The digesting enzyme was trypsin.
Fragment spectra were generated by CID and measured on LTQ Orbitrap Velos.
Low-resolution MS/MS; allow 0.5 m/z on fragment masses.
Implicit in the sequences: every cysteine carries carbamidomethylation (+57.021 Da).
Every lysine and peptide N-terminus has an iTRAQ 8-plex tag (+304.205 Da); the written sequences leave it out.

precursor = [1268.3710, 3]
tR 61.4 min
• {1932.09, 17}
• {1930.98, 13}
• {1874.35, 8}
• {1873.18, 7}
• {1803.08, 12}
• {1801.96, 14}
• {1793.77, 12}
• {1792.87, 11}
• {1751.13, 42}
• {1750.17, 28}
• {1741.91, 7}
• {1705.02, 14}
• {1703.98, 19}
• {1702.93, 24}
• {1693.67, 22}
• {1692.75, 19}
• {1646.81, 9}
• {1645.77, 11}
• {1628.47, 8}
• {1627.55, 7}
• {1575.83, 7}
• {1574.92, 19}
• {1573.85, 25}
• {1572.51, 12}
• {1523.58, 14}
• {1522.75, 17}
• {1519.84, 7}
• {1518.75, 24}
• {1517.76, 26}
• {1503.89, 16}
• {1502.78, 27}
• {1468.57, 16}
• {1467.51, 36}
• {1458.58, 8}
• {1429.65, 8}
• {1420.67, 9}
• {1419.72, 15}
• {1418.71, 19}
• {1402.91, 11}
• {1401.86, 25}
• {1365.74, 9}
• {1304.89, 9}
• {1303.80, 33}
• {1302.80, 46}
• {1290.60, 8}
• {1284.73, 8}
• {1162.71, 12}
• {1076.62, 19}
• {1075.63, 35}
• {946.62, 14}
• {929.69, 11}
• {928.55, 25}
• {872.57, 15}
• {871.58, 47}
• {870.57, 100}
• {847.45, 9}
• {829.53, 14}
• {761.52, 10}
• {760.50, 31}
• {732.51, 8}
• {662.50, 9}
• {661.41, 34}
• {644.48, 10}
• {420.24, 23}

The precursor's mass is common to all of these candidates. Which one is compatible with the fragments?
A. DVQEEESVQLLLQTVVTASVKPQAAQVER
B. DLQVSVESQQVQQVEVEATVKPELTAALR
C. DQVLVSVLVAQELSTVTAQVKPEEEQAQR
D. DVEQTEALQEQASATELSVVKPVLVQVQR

Candidate B. Matched b and y fragment ions: 5 for A, 25 for B, 11 for C and 5 for D.

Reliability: 0.99
Explained peaks: 870.57 is y8, 871.58 is y8 M+1, 1302.80 is y9, 1467.51 is b21++, 1075.63 is b7, 661.41 is b3, 1303.80 is y9 M+1, 760.50 is b4, 1502.78 is y11, 1517.76 is b11, 1573.85 is y12, 928.55 is b6-H2O, 1401.86 is y10, 1518.75 is b11 M+1, 1702.93 is y13, 420.24 is b1, 1418.71 is b10, 1692.75 is y28++, 1076.62 is b7 M+1, 1574.92 is y12 M+1, 1703.98 is y13 M+1, 1522.75 is y25++, 1932.09 is y15 M+1, 1503.89 is y11 M+1, 1419.72 is b10 M+1, 829.53 is b5-H2O, 1801.96 is y14, 946.62 is b6, 1930.98 is y15, 1803.08 is y14 M+1, 1162.71 is b8, 929.69 is b6-H2O M+1, 1645.77 is b12, 1402.91 is y10 M+1, 644.48 is y6, 761.52 is b4 M+1, 662.50 is b3 M+1, 1646.81 is b12 M+1, 847.45 is b5, 1290.60 is b9, 1429.65 is y23++, 1874.35 is b14 M+1, 1284.73 is y9-H2O, 1458.58 is b21-H2O++, 1873.18 is b14